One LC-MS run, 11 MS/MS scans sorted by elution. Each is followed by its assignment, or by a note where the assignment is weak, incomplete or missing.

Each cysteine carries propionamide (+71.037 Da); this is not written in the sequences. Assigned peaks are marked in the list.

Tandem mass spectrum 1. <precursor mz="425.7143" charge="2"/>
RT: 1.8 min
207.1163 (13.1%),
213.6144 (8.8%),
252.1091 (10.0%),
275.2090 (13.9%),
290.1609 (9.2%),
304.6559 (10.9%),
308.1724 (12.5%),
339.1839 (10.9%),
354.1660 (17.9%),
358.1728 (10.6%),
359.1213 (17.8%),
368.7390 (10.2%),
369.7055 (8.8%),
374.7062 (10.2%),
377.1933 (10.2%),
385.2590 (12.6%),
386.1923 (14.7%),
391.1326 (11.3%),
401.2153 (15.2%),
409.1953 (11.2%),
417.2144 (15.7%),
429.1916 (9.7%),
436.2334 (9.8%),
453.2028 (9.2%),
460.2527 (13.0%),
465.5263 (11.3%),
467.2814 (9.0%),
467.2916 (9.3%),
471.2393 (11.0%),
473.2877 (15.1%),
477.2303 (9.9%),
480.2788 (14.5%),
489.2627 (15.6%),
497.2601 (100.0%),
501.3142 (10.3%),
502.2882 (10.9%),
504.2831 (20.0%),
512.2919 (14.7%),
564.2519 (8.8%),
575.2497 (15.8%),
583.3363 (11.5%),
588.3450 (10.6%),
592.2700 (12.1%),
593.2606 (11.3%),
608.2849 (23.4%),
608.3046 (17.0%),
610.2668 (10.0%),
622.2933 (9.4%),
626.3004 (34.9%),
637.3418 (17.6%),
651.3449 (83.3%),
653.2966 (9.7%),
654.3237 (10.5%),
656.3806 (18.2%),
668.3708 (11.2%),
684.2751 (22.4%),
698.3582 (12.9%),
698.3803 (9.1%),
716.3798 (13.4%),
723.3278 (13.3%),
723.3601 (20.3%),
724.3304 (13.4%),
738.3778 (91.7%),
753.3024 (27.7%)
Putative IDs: no reliable match

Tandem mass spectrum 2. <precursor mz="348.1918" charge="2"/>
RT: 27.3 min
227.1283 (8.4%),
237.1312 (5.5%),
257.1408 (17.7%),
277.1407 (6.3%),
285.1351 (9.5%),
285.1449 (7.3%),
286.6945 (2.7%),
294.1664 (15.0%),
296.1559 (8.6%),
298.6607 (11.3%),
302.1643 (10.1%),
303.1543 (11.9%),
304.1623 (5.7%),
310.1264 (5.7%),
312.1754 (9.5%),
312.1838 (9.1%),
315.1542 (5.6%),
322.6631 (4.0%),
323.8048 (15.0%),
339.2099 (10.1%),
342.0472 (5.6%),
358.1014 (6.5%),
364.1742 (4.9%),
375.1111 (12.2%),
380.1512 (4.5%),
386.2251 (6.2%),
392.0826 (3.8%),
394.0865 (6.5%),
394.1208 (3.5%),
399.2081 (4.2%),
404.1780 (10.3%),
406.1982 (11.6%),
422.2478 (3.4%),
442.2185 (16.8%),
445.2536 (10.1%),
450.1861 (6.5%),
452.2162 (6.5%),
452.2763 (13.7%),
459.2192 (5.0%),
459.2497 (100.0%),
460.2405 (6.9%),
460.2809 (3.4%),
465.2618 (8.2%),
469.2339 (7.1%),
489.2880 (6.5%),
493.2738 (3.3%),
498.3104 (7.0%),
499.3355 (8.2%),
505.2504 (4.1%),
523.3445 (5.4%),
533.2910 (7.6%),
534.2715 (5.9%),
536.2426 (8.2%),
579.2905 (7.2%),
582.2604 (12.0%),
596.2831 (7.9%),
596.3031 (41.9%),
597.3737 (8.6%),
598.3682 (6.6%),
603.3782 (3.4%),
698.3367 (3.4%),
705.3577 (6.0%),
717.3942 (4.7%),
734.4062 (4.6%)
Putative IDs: none found

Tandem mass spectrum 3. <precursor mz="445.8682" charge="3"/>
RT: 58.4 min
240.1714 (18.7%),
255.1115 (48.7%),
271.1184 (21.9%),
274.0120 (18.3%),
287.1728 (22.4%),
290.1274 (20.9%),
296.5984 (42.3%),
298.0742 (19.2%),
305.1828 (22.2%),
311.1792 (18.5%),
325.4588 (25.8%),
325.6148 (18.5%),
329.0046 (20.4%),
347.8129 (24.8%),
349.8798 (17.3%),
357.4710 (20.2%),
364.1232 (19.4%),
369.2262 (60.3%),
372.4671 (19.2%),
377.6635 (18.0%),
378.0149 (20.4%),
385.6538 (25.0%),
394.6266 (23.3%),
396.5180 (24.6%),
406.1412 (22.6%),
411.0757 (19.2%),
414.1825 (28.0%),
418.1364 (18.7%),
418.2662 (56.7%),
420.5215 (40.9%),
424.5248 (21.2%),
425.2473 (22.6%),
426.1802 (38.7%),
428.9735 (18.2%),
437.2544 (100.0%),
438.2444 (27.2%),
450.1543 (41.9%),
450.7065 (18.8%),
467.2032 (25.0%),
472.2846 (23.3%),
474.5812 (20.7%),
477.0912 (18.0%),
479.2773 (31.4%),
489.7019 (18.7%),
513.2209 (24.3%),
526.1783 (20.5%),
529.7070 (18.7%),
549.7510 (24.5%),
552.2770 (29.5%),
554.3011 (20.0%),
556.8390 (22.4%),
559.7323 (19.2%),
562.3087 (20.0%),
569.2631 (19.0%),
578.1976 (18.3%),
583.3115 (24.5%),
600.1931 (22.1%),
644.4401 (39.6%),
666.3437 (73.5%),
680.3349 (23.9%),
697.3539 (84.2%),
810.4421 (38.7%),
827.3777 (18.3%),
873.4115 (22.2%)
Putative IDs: unidentified

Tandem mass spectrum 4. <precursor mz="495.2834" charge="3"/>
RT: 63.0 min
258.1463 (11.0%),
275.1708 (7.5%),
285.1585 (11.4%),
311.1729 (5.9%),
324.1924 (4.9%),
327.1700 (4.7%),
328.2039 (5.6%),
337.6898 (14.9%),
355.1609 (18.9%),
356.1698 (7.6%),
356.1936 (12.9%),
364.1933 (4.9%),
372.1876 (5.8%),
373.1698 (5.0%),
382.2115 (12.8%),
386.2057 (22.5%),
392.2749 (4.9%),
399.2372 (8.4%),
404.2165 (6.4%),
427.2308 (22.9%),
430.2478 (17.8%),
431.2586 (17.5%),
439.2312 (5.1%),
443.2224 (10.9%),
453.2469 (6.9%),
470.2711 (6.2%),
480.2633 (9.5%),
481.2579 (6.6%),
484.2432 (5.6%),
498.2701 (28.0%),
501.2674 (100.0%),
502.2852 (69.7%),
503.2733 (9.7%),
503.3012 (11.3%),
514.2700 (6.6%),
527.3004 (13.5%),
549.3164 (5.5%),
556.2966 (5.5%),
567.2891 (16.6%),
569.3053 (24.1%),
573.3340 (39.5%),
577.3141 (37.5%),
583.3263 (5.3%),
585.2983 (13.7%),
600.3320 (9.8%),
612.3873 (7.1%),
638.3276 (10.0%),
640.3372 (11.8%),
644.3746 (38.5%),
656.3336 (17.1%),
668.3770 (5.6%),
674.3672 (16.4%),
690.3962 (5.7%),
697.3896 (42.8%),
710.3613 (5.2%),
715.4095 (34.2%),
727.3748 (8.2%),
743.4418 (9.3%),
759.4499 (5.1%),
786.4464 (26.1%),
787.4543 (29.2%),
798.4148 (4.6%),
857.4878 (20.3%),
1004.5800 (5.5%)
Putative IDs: unassigned

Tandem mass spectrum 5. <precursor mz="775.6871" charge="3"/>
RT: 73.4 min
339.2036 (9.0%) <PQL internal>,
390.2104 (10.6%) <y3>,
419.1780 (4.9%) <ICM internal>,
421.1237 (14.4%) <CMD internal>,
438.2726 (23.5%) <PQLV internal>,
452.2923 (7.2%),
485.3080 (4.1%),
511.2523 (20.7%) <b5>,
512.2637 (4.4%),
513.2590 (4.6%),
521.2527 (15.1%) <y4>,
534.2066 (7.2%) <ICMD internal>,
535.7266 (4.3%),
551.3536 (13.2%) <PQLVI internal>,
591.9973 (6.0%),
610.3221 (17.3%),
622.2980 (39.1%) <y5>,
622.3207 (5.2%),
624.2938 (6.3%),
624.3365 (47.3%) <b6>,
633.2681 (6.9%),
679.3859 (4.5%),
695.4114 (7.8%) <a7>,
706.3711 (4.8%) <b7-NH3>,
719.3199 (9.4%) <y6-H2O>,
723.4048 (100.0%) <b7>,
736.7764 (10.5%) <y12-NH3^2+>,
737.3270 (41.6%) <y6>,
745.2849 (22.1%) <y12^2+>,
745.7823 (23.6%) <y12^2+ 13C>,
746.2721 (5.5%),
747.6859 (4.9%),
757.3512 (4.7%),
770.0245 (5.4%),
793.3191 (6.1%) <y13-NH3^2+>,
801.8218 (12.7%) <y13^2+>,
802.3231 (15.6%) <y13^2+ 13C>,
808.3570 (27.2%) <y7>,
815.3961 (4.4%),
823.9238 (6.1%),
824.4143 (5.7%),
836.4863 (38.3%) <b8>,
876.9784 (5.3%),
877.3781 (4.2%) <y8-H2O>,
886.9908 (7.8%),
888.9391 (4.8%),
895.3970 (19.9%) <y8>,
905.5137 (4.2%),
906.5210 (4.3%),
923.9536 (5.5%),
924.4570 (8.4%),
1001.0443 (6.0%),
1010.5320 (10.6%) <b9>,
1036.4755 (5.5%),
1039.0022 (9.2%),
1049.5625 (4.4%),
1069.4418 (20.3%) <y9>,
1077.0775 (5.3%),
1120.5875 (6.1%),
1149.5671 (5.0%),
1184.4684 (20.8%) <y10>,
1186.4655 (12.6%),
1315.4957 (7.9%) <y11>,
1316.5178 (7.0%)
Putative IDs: {"IGDPQLVICMDCSADTMTNR": "near certain, 99%"}
Explained intensity: 74%
Residues the ladder does not order: I1-Q5, T18-R20

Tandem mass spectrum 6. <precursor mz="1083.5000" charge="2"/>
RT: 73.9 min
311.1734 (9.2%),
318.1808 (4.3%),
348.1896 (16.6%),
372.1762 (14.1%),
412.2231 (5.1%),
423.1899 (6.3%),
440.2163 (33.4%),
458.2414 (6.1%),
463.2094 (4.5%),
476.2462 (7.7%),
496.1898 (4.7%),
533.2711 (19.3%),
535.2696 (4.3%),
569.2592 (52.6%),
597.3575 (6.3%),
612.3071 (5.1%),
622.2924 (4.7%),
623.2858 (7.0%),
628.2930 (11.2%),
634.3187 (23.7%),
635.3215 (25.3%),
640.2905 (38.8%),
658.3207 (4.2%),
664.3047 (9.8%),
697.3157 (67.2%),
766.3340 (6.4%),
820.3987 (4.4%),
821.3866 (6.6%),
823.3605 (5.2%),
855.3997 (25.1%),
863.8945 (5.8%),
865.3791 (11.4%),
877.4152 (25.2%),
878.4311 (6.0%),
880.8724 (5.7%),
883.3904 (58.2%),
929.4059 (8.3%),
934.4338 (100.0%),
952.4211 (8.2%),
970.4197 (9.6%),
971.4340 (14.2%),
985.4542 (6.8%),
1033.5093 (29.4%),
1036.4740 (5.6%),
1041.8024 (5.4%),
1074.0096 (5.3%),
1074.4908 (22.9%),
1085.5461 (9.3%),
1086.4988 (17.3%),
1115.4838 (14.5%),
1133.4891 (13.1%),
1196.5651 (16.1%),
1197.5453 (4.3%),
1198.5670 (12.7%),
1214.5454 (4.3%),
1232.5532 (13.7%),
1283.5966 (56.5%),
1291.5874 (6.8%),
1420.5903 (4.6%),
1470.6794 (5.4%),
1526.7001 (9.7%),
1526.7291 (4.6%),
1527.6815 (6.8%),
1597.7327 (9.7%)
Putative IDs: unidentified

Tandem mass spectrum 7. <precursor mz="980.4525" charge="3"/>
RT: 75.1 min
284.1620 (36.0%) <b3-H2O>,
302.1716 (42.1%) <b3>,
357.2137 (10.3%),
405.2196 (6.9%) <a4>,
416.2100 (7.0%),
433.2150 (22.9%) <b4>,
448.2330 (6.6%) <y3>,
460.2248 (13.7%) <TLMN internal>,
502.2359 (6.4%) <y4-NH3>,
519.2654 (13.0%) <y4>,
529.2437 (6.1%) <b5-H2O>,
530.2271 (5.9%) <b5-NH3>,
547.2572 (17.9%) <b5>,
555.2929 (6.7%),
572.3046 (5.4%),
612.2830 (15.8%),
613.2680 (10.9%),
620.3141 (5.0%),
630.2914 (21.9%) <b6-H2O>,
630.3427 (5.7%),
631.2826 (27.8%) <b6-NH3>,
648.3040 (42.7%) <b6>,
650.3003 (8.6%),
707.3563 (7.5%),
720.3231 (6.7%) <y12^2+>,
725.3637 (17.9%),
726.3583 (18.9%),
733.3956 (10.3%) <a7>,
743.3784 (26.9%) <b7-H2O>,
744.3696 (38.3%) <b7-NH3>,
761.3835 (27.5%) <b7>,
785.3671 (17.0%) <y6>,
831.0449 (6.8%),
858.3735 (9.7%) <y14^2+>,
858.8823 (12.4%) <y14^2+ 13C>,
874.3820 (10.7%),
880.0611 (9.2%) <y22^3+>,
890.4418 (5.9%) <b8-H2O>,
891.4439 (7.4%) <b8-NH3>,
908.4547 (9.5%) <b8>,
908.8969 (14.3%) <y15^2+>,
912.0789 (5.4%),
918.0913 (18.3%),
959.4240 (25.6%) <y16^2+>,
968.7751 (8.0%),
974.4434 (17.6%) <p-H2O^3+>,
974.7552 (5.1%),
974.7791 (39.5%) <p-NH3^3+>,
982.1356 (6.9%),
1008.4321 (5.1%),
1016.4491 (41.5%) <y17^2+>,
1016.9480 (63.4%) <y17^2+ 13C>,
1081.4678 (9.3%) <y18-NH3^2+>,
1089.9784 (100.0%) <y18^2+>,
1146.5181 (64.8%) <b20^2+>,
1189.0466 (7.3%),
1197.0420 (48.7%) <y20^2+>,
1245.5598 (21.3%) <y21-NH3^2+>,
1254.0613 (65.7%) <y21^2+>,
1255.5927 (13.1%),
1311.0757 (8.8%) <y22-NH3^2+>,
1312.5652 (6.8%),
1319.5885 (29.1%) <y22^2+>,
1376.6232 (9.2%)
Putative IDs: {"STLMNTLFNTTFETEEASHHEACVR": "near certain, 99%"}
Explained intensity: 82%
Residues the ladder does not order: S1-L3, F12-E13, T14-H19, C23-R25

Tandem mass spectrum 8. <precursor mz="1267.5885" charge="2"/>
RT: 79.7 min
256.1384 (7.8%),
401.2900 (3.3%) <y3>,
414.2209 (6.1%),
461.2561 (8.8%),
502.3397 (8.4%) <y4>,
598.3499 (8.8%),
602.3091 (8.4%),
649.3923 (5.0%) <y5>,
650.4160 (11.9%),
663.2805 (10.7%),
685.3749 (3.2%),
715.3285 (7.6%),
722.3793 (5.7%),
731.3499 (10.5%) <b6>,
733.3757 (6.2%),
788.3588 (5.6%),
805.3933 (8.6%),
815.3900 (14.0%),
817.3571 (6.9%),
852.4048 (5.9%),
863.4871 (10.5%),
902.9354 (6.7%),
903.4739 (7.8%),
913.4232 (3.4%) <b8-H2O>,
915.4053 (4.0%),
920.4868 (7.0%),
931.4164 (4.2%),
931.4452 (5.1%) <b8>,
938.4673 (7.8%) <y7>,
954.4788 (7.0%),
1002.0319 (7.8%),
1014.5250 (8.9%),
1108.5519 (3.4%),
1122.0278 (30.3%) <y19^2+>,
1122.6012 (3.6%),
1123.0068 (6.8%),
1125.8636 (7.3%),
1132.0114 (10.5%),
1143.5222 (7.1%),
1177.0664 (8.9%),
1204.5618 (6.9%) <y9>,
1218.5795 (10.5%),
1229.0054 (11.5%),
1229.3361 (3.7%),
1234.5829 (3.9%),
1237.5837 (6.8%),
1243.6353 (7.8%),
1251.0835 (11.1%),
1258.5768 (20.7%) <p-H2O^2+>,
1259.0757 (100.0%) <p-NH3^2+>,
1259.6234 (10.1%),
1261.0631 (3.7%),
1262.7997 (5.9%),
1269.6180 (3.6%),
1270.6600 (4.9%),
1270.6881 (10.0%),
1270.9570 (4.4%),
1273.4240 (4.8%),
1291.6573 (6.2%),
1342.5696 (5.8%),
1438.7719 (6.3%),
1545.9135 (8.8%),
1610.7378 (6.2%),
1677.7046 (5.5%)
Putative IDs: {"QYPWGVAEVENGEHCDFTILR": "very likely, 90%"}
Explained intensity: 35%
Residues the ladder does not order: Q1-Y2, P3-V6, A7-E8, V9-G12, E13-H14, C15-D16, I19-R21

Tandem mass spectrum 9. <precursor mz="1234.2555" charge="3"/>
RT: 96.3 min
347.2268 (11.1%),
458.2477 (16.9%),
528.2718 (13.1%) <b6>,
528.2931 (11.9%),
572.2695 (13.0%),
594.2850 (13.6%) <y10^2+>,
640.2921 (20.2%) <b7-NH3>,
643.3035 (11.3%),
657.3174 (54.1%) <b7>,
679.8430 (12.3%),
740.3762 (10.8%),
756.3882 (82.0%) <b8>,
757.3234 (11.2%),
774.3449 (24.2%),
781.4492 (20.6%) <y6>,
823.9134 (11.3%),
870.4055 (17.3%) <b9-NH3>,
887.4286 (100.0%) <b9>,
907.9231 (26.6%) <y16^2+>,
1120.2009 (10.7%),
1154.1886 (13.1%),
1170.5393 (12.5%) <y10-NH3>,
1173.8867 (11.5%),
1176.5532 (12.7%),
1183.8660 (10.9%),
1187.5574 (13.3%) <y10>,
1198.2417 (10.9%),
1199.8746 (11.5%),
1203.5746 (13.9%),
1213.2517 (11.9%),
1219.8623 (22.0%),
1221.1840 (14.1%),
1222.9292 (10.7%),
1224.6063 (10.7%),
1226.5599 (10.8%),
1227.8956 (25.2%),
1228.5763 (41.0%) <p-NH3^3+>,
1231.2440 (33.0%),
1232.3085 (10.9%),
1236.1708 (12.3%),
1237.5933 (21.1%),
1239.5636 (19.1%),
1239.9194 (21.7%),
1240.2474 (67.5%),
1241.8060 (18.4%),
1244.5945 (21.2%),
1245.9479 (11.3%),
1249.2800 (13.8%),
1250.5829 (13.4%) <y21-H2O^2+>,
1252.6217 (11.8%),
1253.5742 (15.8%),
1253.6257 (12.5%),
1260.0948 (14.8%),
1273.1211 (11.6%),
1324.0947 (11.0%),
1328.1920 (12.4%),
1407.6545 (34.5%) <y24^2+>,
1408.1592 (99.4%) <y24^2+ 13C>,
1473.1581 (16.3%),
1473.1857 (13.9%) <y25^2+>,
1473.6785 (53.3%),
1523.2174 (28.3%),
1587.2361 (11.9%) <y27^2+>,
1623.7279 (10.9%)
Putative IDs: {"IAGTNAEVMPAQWEFQIGPCEGISM[+15.9949]GDHLWVAR": "toss-up, 60%", "anything else": "toss-up, 40%"}

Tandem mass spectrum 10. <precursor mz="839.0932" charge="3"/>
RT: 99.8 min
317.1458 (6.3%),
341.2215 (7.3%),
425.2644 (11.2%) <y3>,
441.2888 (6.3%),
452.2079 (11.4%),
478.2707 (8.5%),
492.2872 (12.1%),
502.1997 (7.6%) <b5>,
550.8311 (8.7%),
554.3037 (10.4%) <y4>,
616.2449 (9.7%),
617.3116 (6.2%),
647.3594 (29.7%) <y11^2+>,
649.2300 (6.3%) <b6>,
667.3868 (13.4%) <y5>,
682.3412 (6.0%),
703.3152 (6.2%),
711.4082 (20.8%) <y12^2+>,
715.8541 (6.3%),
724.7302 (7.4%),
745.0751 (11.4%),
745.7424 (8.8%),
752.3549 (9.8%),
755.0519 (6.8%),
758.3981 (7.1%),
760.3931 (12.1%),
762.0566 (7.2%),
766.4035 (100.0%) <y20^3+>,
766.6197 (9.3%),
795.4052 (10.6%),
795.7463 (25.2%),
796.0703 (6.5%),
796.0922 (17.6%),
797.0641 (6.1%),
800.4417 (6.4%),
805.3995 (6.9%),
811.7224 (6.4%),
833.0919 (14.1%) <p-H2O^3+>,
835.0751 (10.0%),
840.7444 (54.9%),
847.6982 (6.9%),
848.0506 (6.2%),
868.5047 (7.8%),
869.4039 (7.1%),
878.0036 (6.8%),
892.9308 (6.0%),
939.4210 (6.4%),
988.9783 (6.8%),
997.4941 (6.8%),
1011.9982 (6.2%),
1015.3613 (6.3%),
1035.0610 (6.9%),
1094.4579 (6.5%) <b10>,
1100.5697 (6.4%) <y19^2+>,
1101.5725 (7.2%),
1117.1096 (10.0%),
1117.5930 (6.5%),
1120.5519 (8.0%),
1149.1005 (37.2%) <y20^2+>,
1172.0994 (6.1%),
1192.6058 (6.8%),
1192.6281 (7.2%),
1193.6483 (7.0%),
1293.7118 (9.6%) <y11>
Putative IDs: {"MSPDAM[+15.9949]NALFKPTIDSIIEHLR": "very likely, 90%"}
Explained intensity: 37%
Residues the ladder does not order: M1-S2, D4-A5, N7-F10, P12-I17, H20-R22

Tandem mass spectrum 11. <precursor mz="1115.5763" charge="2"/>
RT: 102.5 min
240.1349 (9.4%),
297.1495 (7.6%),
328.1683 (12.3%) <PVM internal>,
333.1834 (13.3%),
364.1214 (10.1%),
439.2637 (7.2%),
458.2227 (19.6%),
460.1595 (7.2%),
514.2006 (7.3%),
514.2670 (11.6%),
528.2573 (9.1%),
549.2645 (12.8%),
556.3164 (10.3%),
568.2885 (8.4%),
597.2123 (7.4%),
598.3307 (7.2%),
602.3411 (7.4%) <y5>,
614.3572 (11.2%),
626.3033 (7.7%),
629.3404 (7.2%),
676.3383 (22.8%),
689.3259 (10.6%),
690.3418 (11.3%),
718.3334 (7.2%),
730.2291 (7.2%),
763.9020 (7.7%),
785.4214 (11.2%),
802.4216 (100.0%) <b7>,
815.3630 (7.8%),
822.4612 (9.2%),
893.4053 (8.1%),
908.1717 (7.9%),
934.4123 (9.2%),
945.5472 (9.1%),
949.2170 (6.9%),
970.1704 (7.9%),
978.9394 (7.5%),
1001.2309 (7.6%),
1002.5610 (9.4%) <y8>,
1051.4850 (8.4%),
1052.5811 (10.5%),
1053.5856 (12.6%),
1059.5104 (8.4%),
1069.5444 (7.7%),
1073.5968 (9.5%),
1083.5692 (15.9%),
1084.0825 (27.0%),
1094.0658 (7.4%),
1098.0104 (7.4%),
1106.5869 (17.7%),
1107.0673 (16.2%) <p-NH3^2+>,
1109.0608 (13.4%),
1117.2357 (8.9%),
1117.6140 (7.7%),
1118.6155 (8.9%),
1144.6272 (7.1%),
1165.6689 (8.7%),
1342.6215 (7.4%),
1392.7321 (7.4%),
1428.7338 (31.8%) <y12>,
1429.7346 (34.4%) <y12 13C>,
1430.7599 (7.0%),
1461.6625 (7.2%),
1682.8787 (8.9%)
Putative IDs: {"LPVMTM[+15.9949]IPDVDCLLWAIGR": "long shot, 30%", "LPVM[+15.9949]TMIPDVDCLLWAIGR": "long shot, 25%", "anything else": "toss-up, 45%"}

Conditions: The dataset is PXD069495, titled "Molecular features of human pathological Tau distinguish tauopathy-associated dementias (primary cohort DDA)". The sample under study is from Homo sapiens. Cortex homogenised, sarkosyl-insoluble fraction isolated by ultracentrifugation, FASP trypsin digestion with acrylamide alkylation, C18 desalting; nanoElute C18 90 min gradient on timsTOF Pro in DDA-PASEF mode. Enzymatic digestion was performed using trypsin. MS used: timsTOF Pro.